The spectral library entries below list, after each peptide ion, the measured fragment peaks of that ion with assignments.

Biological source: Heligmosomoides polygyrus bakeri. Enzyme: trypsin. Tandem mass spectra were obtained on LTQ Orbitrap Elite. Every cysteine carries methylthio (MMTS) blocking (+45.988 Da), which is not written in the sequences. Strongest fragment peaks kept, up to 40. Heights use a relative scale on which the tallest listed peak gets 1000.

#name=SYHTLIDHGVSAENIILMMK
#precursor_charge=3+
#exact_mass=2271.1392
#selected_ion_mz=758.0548
MZ,norm. int.,ion
110.07,414,imm H
147.11,192,y1
223.11,455,a2
278.15,319,y2
370.15,168,b3-18
387.70,162,
388.17,459,b3
409.19,251,y3
484.24,294,b8^2
489.21,136,b4
503.74,150,b9-18^2
512.75,1000,b9^2
522.28,241,y4
548.28,256,
562.28,365,b10^2
596.79,178,b11-18^2
605.80,208,b11^2
635.36,164,y5
668.69,393,
674.69,946,y18^3
694.35,137,
705.84,203,b13^2
721.88,189,y13^2
752.05,629,precursor-18^3
762.86,827,b14^2
805.40,149,
819.40,667,b15^2
830.41,188,b7
835.93,147,y15^2
862.49,146,y7
875.94,289,b16^2
892.48,228,y16^2
932.49,159,b17^2
943.00,732,y17^2
991.53,162,y8
1011.53,403,y18^2
1062.57,180,y9
1149.60,666,y10
1248.67,135,y11
1305.69,228,y12
$$$$
Estimated probability: 99%